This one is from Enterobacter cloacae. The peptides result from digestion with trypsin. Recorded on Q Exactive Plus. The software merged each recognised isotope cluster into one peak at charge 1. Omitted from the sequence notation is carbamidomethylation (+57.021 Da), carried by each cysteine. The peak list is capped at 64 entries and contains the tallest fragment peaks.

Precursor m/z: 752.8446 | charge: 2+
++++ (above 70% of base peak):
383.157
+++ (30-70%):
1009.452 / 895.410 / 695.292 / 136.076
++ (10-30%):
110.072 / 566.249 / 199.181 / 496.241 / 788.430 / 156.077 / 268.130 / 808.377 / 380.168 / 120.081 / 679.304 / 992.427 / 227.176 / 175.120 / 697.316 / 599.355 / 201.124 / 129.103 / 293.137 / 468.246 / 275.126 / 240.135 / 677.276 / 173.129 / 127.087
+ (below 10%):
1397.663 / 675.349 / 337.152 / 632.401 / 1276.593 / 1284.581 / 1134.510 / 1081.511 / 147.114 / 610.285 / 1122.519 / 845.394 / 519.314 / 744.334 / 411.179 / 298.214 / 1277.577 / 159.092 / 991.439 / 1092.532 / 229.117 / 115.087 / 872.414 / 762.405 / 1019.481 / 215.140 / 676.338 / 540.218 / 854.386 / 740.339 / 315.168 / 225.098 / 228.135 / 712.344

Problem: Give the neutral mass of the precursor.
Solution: 1503.675 Da, obtained as 2 × (m/z − 1.00728).

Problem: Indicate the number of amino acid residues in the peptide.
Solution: Residue count: 13.

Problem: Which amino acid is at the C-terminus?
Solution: The residue is histidine (H).

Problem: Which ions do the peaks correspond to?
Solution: y1 +H (156.077) | y2 +H (293.137) | y3 +S (380.168) | y4 +W (566.249) | y5 +E (695.292) | y6 +I (808.377) | y7 +S (895.410) | y8 +N (1009.452) | b3 +[Gln->pyro-Glu]-QGV (268.130) | b4 +D (383.157) | b5 +L (496.241) | b6 +N (610.285) | b7 +S (697.316) | y2-H2O (275.126) | y5-H2O (677.276) | y8-H2O (991.439) | y8-NH3 (992.427) | b7-H2O (679.304) | a3 (240.135) | a5 (468.246) | p-NH3^2+ (744.334) | SI-CO internal (173.129) | SI internal (201.124) | SH internal (225.098) | LN internal (228.135) | DL internal (229.117) | LNS internal (315.168) | WSH internal (411.179) | EWSH internal (540.218) | immonium H (110.072) | immonium W (159.092)

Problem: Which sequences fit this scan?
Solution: [Gln->pyro-Glu]-QGVDLNSIEWSHH
How sure: secure, 99%

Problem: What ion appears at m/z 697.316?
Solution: Ion b7 is the peak at m/z 697.316: the first 7 residues (QGVDLNS), charge 1+.

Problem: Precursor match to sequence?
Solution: The calculated value is m/z 752.8444, and the resulting error is +0.3 ppm.

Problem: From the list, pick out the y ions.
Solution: y1, y2, y3, y4, y5, y6, y7 and y8.